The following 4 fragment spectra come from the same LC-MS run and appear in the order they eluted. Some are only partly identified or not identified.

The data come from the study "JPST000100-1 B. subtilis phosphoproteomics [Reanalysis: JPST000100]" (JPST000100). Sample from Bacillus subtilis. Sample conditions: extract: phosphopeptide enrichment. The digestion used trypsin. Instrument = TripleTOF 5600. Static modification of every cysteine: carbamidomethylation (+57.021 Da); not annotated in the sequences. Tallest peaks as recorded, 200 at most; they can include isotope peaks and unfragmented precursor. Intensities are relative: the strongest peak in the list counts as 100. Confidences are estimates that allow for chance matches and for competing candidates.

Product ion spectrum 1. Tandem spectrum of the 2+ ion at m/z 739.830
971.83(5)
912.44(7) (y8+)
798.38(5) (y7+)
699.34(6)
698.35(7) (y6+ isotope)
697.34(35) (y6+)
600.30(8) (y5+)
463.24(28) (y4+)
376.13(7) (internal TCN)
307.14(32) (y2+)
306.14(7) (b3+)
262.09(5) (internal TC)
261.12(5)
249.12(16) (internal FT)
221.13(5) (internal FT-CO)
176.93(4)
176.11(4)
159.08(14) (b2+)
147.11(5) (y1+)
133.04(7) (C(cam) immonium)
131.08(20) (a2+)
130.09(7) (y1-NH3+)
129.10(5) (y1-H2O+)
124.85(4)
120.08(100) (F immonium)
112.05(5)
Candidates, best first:
  SAFTCNTPHGVCK (very high, 99%)

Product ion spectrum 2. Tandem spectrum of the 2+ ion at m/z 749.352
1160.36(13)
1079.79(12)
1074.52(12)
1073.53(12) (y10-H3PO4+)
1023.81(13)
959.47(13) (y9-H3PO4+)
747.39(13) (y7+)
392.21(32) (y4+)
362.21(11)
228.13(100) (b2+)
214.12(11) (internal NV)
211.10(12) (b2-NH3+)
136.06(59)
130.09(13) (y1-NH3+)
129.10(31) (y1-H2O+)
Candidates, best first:
  INVNT(+79.97)ENQISSAK (high, 85%)

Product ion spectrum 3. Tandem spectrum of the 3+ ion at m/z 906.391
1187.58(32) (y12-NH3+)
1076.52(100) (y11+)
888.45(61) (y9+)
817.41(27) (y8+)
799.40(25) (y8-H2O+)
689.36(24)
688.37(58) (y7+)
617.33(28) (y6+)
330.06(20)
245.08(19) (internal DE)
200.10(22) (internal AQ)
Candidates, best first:
  GSDES(+79.97)DDAKTEAQVQSTAEAGQDVAK (very low, 25%)
  GS(+79.97)DESDDAKTEAQVQSTAEAGQDVAK (very low, 20%)
  GSDESDDAKT(+79.97)EAQVQSTAEAGQDVAK (very low, 15%)
The site of the modification is ambiguous.

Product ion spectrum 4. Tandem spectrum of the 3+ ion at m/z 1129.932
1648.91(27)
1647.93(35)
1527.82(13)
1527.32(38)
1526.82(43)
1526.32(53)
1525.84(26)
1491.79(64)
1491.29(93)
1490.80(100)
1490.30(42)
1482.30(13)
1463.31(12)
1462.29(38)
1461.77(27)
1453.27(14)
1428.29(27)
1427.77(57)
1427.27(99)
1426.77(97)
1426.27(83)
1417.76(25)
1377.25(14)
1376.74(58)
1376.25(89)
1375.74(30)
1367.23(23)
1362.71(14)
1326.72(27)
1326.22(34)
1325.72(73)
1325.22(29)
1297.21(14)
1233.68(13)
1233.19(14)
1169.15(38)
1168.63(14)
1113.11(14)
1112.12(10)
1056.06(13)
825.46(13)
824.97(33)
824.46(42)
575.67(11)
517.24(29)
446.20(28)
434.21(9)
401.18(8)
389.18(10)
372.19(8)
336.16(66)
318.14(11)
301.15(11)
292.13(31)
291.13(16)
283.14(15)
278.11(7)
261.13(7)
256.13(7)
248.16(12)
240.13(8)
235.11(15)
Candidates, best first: no reliable match